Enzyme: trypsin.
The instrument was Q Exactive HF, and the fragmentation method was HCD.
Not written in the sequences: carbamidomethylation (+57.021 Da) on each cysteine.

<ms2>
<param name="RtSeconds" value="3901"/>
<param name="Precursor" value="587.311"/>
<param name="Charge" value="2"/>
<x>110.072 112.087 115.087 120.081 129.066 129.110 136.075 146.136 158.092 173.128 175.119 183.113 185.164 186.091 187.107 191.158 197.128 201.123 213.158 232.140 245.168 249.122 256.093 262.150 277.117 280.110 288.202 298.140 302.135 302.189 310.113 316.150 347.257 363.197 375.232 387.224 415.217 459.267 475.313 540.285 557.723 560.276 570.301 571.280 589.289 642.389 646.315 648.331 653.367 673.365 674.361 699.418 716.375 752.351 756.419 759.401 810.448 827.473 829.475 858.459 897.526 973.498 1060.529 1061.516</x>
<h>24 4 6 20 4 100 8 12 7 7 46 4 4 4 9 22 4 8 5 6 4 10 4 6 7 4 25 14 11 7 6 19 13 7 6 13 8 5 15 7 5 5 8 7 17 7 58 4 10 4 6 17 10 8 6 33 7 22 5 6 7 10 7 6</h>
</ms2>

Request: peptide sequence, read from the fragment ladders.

The precursor's neutral mass is 1172.607 Da, given m/z 587.311 and charge 2+.

y-ion ladder, read starting at the C-terminus, from H2O plus a proton (19.018):
y1 175.119: +156.101 = R
y2 262.150: +87.031 = S
y3 363.197: +101.047 = T
y5 589.289: +226.092 = perhaps E + P (order unknown)
y6 646.315: +57.026 = G
y7 759.401: +113.086 = L/I
y8 858.459: +99.058 = V
y9 973.498: +115.039 = D
y10 1060.529: +87.031 = S
Spacing between the final y ion and MH+: 113.09 = L/I

b ladder (N-terminus first), start = proton (1.007):
b2 201.123: +200.116 = perhaps L/I + S, or T + V (order unknown)
b3 316.150: +115.027 = D
b4 415.217: +99.067 = V

These steps get as far as LSDVLG{226.092}TSR, leaving the gaps open. L stands for leucine or isoleucine, which have the same mass.

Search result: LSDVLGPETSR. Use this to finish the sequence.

The gap of 226.092 is PE, calculated 226.095.
Total: 1172.604 Da calculated, 1172.607 Da from the precursor.

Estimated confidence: firm, 99%
Ion assignments: Imm-R-NH3 (112.087) | y1-NH3 (158.092) | a2 (173.128) | y1 (175.119) | b2-H2O (183.113) | b2 (201.123) | y2 (262.150) | b3-H2O (298.140) | internal-SDV (302.135) | b3 (316.150) | y3 (363.197) | a4 (387.224) | b4 (415.217) | y5-H2O (571.280) | y5 (589.289) | y6 (646.315) | y7 (759.401) | y8 (858.459) | y9 (973.498) | y10 (1060.529)